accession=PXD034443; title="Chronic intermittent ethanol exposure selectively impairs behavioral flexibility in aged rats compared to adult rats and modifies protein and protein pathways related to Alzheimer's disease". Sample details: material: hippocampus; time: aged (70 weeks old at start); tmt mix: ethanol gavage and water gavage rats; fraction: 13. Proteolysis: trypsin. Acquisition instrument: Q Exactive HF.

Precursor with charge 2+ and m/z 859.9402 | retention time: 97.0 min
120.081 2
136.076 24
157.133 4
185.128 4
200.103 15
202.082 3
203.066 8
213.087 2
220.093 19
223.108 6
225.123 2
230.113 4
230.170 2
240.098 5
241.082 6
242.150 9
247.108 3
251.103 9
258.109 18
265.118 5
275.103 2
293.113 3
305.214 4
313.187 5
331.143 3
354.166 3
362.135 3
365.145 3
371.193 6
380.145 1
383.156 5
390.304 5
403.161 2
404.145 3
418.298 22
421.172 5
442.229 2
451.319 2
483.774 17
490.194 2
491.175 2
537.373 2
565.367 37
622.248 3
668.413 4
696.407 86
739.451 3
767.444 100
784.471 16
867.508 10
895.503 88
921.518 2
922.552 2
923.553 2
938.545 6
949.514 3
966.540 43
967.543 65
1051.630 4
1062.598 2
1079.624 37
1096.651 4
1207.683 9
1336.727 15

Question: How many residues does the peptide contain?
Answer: 12 residues.

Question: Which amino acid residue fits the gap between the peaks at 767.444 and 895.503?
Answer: With a residue mass of 128.059, glutamine (Q) matches the gap of 128.059.

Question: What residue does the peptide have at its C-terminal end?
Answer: Asparagine, written N.

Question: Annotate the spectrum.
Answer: y2 (220.093) | y3 (383.156) | b1 (418.298) | b2 (565.367) | b3 (696.407) | b4 (767.444) | b5 (895.503) | b6 (966.540) | b7 (1079.624) | b8 (1207.683) | b9 (1336.727) | y2-H2O (202.082) | y2-NH3 (203.066) | y3-H2O (365.145) | y5-H2O (622.248) | b6-NH3 (949.514) | b7-NH3 (1062.598) | a1 (390.304) | a2 (537.373) | a3 (668.413) | a4 (739.451) | a5 (867.508) | a6 (938.545) | a7 (1051.630) | internal-AL-CO (157.133) | internal-AL (185.128) | internal-AQ (200.103) | internal-YS-CO (223.108) | internal-QE-CO (230.113) | internal-QE-H2O (240.098) | internal-LQ (242.150) | internal-YS (251.103) | internal-QE (258.109) | internal-EY-CO (265.118) | internal-EY-H2O (275.103) | internal-EY (293.113) | internal-QAL (313.187) | internal-MAQ (331.143) | internal-EYS-H2O (362.135) | internal-LQE (371.193) | internal-EYS (380.145) | internal-QEY-H2O (403.161) | internal-QEY (421.172) | internal-ALQE (442.229) | Imm-F (120.081) | Imm-Y (136.076) | tag ion (305.214)

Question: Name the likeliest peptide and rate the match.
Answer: {"(+304.21)-LFMAQALQEYSN": "very high, 99%"}

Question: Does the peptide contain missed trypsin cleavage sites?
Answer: It has none.

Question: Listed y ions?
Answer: y2 and y3.